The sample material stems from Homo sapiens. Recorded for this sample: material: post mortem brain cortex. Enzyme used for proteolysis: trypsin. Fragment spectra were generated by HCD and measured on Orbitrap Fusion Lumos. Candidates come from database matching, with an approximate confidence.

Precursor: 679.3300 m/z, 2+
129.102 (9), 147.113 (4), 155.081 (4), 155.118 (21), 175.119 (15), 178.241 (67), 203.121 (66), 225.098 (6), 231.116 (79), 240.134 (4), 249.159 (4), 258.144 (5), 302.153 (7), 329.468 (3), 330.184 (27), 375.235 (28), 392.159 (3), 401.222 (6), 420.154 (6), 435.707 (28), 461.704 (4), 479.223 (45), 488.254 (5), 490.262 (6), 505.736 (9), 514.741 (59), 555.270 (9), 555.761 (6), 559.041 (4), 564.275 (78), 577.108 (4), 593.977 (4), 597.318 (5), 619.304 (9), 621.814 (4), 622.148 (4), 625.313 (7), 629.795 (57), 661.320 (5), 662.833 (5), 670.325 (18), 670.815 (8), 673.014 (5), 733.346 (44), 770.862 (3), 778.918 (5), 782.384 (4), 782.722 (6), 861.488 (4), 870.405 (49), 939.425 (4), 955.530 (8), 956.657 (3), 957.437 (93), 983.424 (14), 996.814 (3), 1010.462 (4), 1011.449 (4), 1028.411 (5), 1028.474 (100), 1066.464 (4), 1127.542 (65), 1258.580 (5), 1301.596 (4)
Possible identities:
1. VMVASHNEDTVR | very strong
Mods: none
Elemental formula: C55H92N18O20S
Theoretical neutral mass: 1356.6456 Da
Intensity explained: 83%
Bond coverage: 10 of 11
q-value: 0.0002
Protein match: Proline dehydrogenase 1, mitochondrial (PRODH, O43272)
Location: 493-504
Measured neutral mass: 1356.645 Da
Fragment matches: y1 (175.119), a2 (203.121), SH internal (225.098), b2 (231.116), VAS-H2O internal (240.134), VAS internal (258.144), MVA internal (302.153), b3 (330.184), y3 (375.235), b4 (401.222), y7++ (435.707), y8++ (479.223), b5 (488.254), y4 (490.262), y9-H2O++ (505.736), y9++ (514.741), y10-H2O++ (555.270), y10-NH3++ (555.761), y10++ (564.275), a6 (597.318), y5 (619.304), b6 (625.313), y11++ (629.795), prec-H2O++ (670.325), prec-NH3++ (670.815), y6 (733.346), y7 (870.405), y8-H2O (939.425), y8 (957.437), b9 (983.424), y9-H2O (1010.462), y9-NH3 (1011.449), y9 (1028.474), b10-H2O (1066.464), y10 (1127.542), y11 (1258.580)